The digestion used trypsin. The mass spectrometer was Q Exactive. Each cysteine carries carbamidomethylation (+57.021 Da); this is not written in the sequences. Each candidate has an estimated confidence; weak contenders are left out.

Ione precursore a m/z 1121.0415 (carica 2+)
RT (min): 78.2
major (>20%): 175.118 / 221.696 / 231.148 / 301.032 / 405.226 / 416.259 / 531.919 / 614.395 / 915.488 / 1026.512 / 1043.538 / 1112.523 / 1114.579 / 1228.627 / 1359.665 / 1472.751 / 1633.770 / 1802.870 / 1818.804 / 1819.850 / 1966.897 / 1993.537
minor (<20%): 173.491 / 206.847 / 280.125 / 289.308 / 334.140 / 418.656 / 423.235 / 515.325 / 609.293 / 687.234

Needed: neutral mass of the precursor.
The calculation (m/z − 1.00728) × 2 returns 2240.068 Da.

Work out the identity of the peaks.
175.118  y1
416.259  y4
515.325  y5
614.395  y6
915.488  y9
1043.538  y10
1114.579  y11
1228.627  y12
1359.665  y13
1472.751  y14
1818.804  y17
423.235  b3
609.293  b5
1026.512  y10-17
405.226  b3-18
1112.523  precursor-17(2+)
334.140  int. FGE

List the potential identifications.
KFFGECLMNAQGEDVVAGIR
Confidence in the match: 0.99